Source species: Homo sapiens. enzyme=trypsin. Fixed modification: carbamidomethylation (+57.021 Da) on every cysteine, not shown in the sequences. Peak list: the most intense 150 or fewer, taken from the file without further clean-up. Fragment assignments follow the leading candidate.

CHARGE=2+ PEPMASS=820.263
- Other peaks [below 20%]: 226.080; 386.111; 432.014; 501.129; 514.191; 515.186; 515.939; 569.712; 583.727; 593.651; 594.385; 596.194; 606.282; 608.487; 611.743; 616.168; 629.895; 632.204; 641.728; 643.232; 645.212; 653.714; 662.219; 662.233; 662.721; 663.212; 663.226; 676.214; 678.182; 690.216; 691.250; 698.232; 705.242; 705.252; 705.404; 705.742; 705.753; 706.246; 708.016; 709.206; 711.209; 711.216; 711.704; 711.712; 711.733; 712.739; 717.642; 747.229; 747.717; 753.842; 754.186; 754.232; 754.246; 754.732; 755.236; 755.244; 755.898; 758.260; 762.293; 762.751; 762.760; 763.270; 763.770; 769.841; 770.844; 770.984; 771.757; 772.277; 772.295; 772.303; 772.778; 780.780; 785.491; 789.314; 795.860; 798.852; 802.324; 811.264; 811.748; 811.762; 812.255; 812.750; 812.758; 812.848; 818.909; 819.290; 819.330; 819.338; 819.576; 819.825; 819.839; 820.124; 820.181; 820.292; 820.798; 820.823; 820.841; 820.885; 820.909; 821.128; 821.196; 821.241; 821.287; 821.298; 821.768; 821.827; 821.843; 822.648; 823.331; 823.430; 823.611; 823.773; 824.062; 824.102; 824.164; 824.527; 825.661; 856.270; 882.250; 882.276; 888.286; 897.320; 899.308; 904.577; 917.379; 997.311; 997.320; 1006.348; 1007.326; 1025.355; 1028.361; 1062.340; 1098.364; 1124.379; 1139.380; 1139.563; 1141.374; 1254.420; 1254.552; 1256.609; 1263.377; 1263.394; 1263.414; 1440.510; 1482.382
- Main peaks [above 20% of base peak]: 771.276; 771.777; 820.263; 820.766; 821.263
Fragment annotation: y4 (514.19), y5 +E (643.23), y6 +D (758.26), y9 +DEH (1139.38), y10 +D (1254.42), y11(2+) +S(ph) (711.21), b3 +FAS(ph) (386.11), b4 +D (501.13), b5 +D (616.17), b7 +EH (882.28), b8 +D (997.31), b10 +EH (1263.38), b10(2+) (632.20), b12(2+) +DE (754.23), y8-18 (1006.35), y8-17 (1007.33), y11-98(2+) (662.22), b8-98 (899.31), b9-98 (1028.36), b12-98(2+) (705.25), precursor-98(2+) (771.28), precursor-18(2+) (811.26), precursor-17(2+) (811.75), precursor(2+) (820.26), y11-98(2+) 13C (662.72), y11-98(2+) 13C2 (663.23), b12-98(2+) 13C (705.75), y11(2+) 13C (711.70), y11(2+) 13C (711.71), precursor-98(2+) 13C (771.78), precursor-98(2+) 13C2 (772.28), precursor-98(2+) 13C3 (772.78), precursor-18(2+) 13C (811.76), precursor-17(2+) 13C (812.26), precursor-17(2+) 13C2 (812.75), precursor-17(2+) 13C2 (812.76), precursor(2+) 13C (820.77)
Peptide matches:
1. FAS(ph)DDEHDEHDEN: 0.99
Explained intensity: 63%; Peptide ends: one end was not made by the enzyme; Order not fixed by the main ion series: F1-A2, E6-H7, D11-E12